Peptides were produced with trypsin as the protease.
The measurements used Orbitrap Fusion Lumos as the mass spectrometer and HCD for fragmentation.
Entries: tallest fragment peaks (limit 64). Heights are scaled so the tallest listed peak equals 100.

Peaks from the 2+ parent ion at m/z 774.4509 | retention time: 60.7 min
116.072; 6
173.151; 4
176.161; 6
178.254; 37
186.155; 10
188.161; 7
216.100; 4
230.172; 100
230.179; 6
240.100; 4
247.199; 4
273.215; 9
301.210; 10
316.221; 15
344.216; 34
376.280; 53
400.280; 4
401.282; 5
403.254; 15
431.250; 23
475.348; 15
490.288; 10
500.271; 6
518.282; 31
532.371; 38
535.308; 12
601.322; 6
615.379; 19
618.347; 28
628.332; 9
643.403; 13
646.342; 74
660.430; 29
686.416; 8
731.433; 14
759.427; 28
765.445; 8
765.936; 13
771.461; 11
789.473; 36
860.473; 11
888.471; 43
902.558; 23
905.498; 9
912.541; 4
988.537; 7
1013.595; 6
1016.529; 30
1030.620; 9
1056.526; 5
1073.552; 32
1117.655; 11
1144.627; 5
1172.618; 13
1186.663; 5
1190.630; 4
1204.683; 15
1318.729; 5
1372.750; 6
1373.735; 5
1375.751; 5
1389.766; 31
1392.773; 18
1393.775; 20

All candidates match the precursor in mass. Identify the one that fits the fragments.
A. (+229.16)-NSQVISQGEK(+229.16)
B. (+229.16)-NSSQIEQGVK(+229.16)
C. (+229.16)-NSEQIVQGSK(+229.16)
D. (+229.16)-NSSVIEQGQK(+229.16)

(+229.16)-NSSQIEQGVK(+229.16), choice B. Matching b and y ions: 7 for A, 18 for B, 6 for C and 8 for D.

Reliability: 99%
Labelled peaks: 216.100 = internal-SQ | 230.172 = whole tag | 316.221 = a1+ | 344.216 = b1+ | 376.280 = y1+ | 403.254 = a2+ | 431.250 = b2+ | 475.348 = y2+ | 490.288 = a3+ | 500.271 = b3-H2O+ | 518.282 = b3+ | 532.371 = y3+ | 618.347 = a4+ | 628.332 = b4-H2O+ | 643.403 = y4-NH3+ | 646.342 = b4+ | 660.430 = y4+ | 731.433 = a5+ | 759.427 = b5+ | 765.445 = precursor-H2O++ | 765.936 = precursor-NH3++ | 771.461 = y5-H2O+ | 789.473 = y5+ | 860.473 = a6+ | 888.471 = b6+ | 902.558 = y6+ | 988.537 = a7+ | 1013.595 = y7-NH3+ | 1016.529 = b7+ | 1030.620 = y7+ | 1056.526 = b8-NH3+ | 1073.552 = b8+ | 1117.655 = y8+ | 1144.627 = a9+ | 1172.618 = b9+ | 1186.663 = y9-H2O+ | 1204.683 = y9+